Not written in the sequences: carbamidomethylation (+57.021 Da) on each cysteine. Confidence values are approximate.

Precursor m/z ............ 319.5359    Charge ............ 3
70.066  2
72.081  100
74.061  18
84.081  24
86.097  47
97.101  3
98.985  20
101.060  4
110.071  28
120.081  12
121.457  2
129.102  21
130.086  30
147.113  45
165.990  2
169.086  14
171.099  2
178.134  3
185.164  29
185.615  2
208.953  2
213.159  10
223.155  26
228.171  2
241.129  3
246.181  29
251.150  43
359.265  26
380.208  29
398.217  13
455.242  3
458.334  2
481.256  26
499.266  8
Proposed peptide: HLFTVLVK 99%
Mods: none; Theoretical neutral mass: 955.5855 Da; Intensity explained: 91%; Backbone bonds with an ion: 6 of 7; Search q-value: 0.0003; Measured neutral mass: 955.586 Da
Fragment annotation:
ion	m/z
Imm-V	72.081
y1^2	74.061
Imm-K-NH3	84.081
Imm-L/I	86.097
Imm-H	110.071
Imm-F	120.081
y1-H2O	129.102
y1-NH3	130.086
y1	147.113
int(VL-CO)	185.164
int(VL)	213.159
a2	223.155
y2-H2O	228.171
b4-H2O^2	241.129
y2	246.181
b2	251.150
y3	359.265
b3-H2O	380.208
b3	398.217
y4	458.334
b4-H2O	481.256
b4	499.266

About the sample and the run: Proteolysis was carried out with trypsin. Measured on Q Exactive Plus.